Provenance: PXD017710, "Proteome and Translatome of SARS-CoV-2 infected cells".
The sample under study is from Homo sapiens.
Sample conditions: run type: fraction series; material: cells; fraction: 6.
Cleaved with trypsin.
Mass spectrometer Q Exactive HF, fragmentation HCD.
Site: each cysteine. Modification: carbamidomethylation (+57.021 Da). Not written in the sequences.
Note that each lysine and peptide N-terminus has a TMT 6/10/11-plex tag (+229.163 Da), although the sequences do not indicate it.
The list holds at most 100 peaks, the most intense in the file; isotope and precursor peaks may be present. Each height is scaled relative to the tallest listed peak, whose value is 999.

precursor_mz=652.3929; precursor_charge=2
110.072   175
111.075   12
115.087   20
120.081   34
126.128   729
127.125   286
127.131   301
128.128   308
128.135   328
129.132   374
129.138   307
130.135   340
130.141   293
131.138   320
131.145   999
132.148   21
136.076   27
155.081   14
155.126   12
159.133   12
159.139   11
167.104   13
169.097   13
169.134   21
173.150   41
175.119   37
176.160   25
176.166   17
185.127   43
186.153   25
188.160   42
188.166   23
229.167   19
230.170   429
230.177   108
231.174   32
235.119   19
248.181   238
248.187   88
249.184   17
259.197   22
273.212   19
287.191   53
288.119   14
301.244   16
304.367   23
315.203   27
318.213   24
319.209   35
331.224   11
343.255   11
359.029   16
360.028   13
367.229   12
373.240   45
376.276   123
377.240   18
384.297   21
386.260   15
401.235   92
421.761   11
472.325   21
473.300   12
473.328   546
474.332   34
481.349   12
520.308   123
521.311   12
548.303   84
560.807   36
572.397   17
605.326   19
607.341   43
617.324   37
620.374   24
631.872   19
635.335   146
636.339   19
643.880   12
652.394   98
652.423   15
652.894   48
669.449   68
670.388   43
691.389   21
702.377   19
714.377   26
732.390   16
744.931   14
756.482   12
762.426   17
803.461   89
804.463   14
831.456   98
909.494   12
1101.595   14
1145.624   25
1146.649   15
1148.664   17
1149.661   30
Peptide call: GNFSPVPK
Certainty: 99%
PTMs: only the fixed ones; Explained intensity: 80%; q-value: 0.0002; Measured neutral mass: 1302.771 Da; Order not fixed by the main ion series: none
Peaks accounted for: 376.28: y1, 473.33: y2, 572.40: y3, 669.45: y4, 756.48: y5, 287.19: b1, 401.24: b2, 548.30: b3, 635.34: b4, 732.39: b5, 831.46: b6, 617.32: b4-H2O, 714.38: b5-H2O, 259.20: a1, 373.24: a2, 520.31: a3, 607.34: a4, 803.46: a6, 643.88: precursor-NH3(2+), 652.39: precursor(2+), 120.08: imm F, 230.17: intact tag, 126.13: reporter, 127.13: reporter, 127.13: reporter, 128.13: reporter, 128.14: reporter, 129.13: reporter, 129.14: reporter, 130.14: reporter, 130.14: reporter, 131.14: reporter, 131.15: reporter, 132.15: reporter 13C, 231.17: intact tag 13C, 474.33: y2 13C, 521.31: a3 13C, 636.34: b4 13C, 652.89: precursor(2+) 13C, 804.46: a6 13C